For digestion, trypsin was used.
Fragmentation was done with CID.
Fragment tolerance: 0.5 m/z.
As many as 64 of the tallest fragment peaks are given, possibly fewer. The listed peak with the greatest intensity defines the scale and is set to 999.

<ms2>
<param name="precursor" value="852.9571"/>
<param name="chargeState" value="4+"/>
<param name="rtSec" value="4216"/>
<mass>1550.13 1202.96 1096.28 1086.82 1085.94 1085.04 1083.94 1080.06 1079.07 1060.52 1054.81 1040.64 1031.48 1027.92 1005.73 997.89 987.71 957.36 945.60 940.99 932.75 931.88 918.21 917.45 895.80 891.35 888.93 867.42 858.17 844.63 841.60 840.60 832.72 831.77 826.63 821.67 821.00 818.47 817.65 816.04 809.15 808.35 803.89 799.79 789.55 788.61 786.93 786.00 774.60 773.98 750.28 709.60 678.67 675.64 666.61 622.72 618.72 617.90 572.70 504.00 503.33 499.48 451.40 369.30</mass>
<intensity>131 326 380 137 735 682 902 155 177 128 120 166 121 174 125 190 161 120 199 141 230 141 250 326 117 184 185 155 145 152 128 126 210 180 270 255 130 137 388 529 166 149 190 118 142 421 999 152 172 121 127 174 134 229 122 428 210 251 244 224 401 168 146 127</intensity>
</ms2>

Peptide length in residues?
Residue count: 22.

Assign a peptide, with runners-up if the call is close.
[+304.2071]-K[+304.2071]MEFVSSESVTPEDNDGFK[+304.2071]PPR
Confidence in the match: 99%
Could also be: none close

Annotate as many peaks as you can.
y3 369.30, b3^2 499.48, y6^2 503.33, y8^2 617.90, b5^2 622.72, y9^2 675.64, b7^2 or a1 709.60, b8^2 773.98, y11^2 788.61, b9^2 817.65, a2 840.60, y13^2 888.93, b11^2 917.45, y14^2 931.88, y15-H2O^2 or y6-H2O 987.71, y6 1005.73, b14-H2O^2 or b21^3 1079.07, y17^2 1083.94, b16^2 1202.96